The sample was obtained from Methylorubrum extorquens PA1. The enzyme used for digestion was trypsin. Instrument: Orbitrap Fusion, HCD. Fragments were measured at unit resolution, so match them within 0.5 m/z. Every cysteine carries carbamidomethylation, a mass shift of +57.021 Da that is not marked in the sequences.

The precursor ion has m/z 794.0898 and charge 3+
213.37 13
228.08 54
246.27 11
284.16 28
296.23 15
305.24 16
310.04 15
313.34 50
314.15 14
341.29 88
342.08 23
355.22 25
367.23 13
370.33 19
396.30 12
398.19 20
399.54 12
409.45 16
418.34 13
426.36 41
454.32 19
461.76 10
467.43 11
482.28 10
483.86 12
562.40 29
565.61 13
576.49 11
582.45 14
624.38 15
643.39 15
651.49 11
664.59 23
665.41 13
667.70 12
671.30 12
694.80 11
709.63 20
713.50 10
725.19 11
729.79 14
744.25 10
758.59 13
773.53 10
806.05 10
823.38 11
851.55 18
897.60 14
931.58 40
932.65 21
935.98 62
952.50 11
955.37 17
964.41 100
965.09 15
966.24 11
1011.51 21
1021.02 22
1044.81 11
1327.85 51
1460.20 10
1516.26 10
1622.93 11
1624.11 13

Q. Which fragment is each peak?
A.
y(3) +GTK: 305.24
y(4) +I: 418.34
y(7) +FHA: 773.53
y(9) +GT: 931.58
y(12) +PWL: 1327.85
y(12)^2: 664.59
y(13)^2 +M: 729.79
y(14)^2 +G: 758.59
y(15)^2 +E: 823.38
y(16)^2 +G: 851.55
y(18)^3 +PA: 624.38
y(19)^2 +G: 964.41
y(19)^3: 643.39
b(3) +IGG: 228.08
b(4) +L: 341.29
b(5) +I: 454.32
a(5): 426.36
a(8): 651.49
y(9) iso1: 932.65

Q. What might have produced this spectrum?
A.
  IGGLIGPAGEGMPWLGTFHAIGTK - confident

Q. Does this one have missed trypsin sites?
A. No missed cleavages.

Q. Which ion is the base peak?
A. The identity of the m/z 964.41 peak is y(19)^2: the last 19 residues (GPAGEGMPWLGTFHAIGTK), charge 2+.

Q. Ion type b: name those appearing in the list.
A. b3, b4 and b5.